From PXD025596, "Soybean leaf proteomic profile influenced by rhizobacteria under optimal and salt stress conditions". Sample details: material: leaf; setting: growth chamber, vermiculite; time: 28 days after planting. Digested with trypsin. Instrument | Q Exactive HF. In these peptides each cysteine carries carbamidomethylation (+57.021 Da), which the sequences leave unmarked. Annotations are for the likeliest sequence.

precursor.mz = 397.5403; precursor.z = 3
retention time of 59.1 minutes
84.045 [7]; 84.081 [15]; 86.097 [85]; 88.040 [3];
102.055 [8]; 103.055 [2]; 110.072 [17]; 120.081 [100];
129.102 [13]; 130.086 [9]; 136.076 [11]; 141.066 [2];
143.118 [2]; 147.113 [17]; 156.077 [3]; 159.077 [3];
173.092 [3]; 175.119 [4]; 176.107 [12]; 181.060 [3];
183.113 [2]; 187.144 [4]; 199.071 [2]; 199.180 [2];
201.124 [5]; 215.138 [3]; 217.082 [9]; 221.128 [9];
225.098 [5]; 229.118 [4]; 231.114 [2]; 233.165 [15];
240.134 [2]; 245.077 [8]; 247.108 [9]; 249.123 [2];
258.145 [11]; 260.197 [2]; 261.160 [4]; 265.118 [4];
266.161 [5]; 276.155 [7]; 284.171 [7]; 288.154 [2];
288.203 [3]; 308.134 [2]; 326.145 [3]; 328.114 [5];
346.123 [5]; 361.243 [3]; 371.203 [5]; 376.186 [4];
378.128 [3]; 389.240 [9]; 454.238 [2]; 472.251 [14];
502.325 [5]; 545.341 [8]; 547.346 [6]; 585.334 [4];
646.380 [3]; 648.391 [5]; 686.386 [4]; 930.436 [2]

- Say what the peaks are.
  imm E-H2O 84.045
imm K-NH3 84.081
imm L/I 86.097
imm D 88.040
imm E 102.055
imm H 110.072
imm F 120.081
y1-H2O 129.102
y1-NH3 130.086
y1 147.113
TI-CO internal 187.144
ID-CO internal 201.124
TI internal 215.138
DE-CO internal 217.082
SH internal 225.098
ID internal 229.118
a2 233.165
DE internal 245.077
b2 261.160
y2-H2O 266.161
y2 284.171
TSH-H2O internal 308.134
TSH internal 326.145
DET-H2O internal 328.114
DET internal 346.123
y3 371.203
b3 376.186
y4-H2O 454.238
y4 472.251
y5 585.334
y6 686.386

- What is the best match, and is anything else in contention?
  FIDETITSHK, near certain

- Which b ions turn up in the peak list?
  b2 and b3.

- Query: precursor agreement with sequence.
  The error is +1.0 ppm, given a calculated m/z of 397.5399.

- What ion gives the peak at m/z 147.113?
  At m/z 147.113: y1, corresponding to the last residue (K), charge 1+.